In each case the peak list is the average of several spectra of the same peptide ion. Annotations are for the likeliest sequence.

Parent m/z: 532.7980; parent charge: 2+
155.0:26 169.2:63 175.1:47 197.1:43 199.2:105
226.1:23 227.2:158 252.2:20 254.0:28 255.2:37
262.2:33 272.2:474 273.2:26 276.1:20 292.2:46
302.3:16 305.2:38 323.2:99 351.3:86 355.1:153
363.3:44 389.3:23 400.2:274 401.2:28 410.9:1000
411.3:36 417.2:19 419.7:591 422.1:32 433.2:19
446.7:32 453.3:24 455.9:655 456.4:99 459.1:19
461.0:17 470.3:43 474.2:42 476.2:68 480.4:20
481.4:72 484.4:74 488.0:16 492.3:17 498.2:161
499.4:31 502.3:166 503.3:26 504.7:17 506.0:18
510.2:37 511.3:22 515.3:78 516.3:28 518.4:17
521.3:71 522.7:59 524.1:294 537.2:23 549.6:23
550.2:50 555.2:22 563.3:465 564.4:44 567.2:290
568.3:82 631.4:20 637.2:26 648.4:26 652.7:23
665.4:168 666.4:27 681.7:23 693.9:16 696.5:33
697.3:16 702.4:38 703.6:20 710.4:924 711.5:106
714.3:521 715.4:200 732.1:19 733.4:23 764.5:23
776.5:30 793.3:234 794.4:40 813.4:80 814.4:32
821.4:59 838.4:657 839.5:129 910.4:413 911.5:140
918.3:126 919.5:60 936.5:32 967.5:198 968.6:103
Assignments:
710.4 → y5+
838.4 → y6+
419.7 → y6++
272.2 → y2+
563.3 → y4+
524.1 → parent-H2O++
400.2 → y3+
793.3 → b6+
665.4 → b5+
502.3 → b4+
227.2 → b2+
355.1 → b3+
839.5 → y6+ isotope
711.5 → y5+ isotope
199.2 → a2+
821.4 → y6-NH3+
175.1 → y1+
564.4 → y4+ isotope
794.4 → b6+ isotope
255.2 → y2-NH3+
401.2 → y3+ isotope
666.4 → b5+ isotope
503.3 → b4+ isotope
648.4 → b5-NH3+
Proposed peptide: LLQFYQPR
Conf.: 0.99
PTMs: none; Molecular formula: C51H77N13O12; Calculated mass: 1063.5815 Da; Explained intensity: 46%; Protein match: 3-keto-steroid reductase erg27 (erg27, O74732); Location: 24-31; Species: Schizosaccharomyces pombe; Order not shown by the fragments: none

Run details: This sample is of Schizosaccharomyces pombe origin. How were the ions fragmented? By CID. Fragment tolerance: 0.5 m/z.